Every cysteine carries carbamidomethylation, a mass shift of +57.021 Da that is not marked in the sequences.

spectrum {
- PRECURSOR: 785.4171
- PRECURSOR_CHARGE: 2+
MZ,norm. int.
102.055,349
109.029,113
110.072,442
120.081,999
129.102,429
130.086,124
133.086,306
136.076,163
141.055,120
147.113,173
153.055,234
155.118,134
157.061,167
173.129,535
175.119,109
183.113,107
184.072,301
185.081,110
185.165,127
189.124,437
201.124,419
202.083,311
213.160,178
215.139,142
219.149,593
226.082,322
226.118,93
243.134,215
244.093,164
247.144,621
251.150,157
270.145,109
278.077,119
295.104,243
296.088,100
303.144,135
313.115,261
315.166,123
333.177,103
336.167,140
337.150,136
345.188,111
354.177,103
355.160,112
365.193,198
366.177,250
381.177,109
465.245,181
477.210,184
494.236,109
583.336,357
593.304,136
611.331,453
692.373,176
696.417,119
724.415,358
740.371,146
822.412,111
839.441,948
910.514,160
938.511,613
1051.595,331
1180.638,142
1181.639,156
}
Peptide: VFVQHIDVLENSLG
Match probability: 0.99
Molecular formula: C71H112N18O22
Calculated mass: 1568.8199 Da
Cleavages seen: 8 of 13
Precursor neutral mass: 1568.820 Da
Peptide ends: one end was not made by the enzyme
Matched peaks: 120.081 (imm(F)), 839.441 (b7), 247.144 (b2), 938.511 (b8), 219.149 (a2), 611.331 (b5), 110.072 (imm(H)), 189.124 (y2), 724.415 (b6), 583.336 (a5), 102.055 (imm(E)), 1051.595 (b9), 366.177 (internal HID), 365.193 (internal VQH), 465.245 (internal HIDV), 910.514 (a8), 1181.639 (b10 isotope), 1180.638 (b10), 315.166 (internal NSL), 696.417 (a6), 822.412 (b7-NH3), 494.236 (internal QHID)

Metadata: Sample from Rattus norvegicus. Sample details: method: nanoLC-MS/MS, data-dependent acquisition, label-free. Proteins were proteolysed with trypsin.